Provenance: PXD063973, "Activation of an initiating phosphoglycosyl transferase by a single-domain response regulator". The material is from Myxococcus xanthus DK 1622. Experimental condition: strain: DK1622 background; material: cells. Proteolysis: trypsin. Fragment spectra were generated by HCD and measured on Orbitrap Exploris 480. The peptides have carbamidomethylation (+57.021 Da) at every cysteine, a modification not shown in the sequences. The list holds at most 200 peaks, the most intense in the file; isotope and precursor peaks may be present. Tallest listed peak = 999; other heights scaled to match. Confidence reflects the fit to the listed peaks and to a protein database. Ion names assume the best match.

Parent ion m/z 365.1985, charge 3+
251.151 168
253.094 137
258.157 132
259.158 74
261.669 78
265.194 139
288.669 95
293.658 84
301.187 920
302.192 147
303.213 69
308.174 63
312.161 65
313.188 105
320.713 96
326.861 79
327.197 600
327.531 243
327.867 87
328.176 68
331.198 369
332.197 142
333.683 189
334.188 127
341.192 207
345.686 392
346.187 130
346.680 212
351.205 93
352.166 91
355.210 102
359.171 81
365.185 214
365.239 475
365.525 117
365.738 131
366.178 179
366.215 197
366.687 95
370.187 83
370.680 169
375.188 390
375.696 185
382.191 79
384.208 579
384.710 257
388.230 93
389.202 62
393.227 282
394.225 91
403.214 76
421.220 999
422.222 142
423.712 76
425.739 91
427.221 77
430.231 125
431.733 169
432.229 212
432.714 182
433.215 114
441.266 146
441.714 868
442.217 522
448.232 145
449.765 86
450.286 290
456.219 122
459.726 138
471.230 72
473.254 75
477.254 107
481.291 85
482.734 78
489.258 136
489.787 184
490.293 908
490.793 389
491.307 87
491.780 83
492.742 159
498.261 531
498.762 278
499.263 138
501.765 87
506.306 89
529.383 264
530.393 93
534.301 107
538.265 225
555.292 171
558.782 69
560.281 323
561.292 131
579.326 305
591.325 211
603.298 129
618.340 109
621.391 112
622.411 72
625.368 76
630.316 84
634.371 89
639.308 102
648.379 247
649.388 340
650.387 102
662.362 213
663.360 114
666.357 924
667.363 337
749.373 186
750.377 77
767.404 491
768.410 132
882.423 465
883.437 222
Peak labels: y3 +PGK (301.19) | y4 +M (432.23) | y6 +GA (560.28) | b2 +RT (258.16) | b3 +Y (421.22) | b4 +I (534.30) | b5 +G (591.33) | b6 +A (662.36) | b3-H2O (403.21) | a3 (393.23) | a4 (506.31) | a6 (634.37) | y3 isotope (302.19) | b3 isotope (422.22) | b6 isotope (663.36)
Suggested sequence: RTYIGAMPGK
Chance of being right: 99%
Molecular formula: C48H80N14O13S
Theoretical neutral mass: 1092.5750 Da
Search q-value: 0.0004
Stretches of unproven order: R1-T2, P8-K10
Probably mixed in: NKPHVNIGTIGHVDHGK, charge 5, m/z 365.40; its peaks: y3 (341.19) | y4 (456.22) | b4 (477.25) | y5 (555.29) | y7 (749.37)